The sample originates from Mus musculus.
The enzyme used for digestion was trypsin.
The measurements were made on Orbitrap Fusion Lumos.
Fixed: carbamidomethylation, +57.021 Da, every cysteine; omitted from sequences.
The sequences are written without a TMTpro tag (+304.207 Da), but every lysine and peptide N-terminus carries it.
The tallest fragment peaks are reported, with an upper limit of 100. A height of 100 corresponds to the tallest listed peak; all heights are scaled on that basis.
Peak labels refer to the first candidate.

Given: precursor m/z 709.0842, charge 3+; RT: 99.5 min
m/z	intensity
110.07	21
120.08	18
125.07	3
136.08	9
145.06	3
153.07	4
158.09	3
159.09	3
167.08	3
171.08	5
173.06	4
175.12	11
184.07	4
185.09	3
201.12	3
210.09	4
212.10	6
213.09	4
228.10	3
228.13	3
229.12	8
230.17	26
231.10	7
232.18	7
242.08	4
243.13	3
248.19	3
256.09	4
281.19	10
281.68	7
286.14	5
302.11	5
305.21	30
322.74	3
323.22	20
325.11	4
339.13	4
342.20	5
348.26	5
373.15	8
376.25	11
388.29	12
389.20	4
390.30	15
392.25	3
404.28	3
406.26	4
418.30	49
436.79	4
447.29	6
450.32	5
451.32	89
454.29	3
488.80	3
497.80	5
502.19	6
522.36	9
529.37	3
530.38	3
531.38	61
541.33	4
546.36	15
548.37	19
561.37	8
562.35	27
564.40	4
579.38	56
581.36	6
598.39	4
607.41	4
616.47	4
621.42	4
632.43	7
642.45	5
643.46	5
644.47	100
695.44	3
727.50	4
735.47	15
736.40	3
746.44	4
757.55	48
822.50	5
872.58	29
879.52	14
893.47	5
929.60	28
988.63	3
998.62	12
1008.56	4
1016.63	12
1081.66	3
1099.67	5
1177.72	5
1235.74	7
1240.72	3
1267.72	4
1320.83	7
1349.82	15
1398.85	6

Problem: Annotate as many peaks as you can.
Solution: y1 (451.32) | y2 (579.38) | y4 (735.47) | y5 (822.50) | y6 (879.52) | y7 (1008.56) | b1 (418.30) | b2 (531.38) | b3 (644.47) | b4 (757.55) | b5 (872.58) | b6 (929.60) | b7 (1016.63) | y2-H2O (561.37) | y2-NH3 (562.35) | y2-NH3 2+ (281.68) | b7-H2O (998.62) | b8-H2O (1099.67) | a1 (390.30) | a3 (616.47) | a7 (988.63) | internal-GS (145.06) | internal-DG (173.06) | internal-LD-CO (201.12) | internal-TE-H2O (213.09) | internal-VQ (228.13) | internal-LD (229.12) | internal-TE (231.10) | internal-LDG (286.14) | internal-LLD (342.20) | whole tag (305.21)

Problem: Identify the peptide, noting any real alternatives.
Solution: ILLLDGSTEGSGVQK
Confidence in the match: secure, 99%

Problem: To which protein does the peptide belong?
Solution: tRNA wybutosine-synthesizing protein 3 homolog (Tyw3, Q8BSA9), residues 53 to 67.